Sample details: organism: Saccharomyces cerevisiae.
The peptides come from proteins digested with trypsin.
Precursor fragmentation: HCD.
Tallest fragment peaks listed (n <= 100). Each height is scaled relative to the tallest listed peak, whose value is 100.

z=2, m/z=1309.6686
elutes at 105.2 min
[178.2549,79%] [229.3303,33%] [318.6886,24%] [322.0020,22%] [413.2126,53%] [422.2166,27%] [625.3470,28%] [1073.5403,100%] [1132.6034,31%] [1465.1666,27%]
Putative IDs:
1. AGANVIVAGTSVFTAADPHDVISFMK 0.60
Fragment assignments: y5 = 625.3470 | y9 = 1073.5403 | b5 = 413.2126